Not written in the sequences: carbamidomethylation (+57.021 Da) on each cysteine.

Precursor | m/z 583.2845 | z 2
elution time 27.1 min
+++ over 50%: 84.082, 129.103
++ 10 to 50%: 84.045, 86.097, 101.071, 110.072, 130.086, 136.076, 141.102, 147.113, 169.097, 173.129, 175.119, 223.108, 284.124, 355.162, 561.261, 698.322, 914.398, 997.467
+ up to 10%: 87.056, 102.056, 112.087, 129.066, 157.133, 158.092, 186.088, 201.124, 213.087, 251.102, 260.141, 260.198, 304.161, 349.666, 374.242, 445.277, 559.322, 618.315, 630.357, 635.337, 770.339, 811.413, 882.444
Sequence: [+26.0157]-AADALHQEER, fairly confident, 85%
Modified residues: an acetaldehyde adduct on the N-terminus; Monoisotopic mass: 1164.5523 Da; Precursor mass error: +1.8 ppm; Matched intensity: 45%; Taxon: Arabidopsis thaliana; Measured neutral mass: 1164.554 Da
Identified fragments: {"84.045": "imm. E-H2O", "86.097": "imm. L/I", "101.071": "imm. Q", "102.056": "imm. E", "110.072": "imm. H", "112.087": "imm. R-NH3", "141.102": "a2", "158.092": "y1-NH3", "169.097": "b2", "175.119": "y1", "284.124": "b3", "304.161": "y2", "349.666": "y5(2+)", "355.162": "b4", "561.261": "y4", "698.322": "y5", "811.413": "y6", "882.444": "y7", "997.467": "y8"}

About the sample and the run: The analysed material came from Arabidopsis thaliana. Sample details: strain: Col-0; material: roots; treatment: naphthyl acetic acid; dose: 5 µM; time: 3 days after treatment (17 days growth); medium: 0.3x Murashige and Skoog, 1% sucrose, liquid; extract: anti-GFP co-immunoprecipitation of crosslinked microsomes. Protein cleavage by trypsin. Note that the instrument was Q Exactive.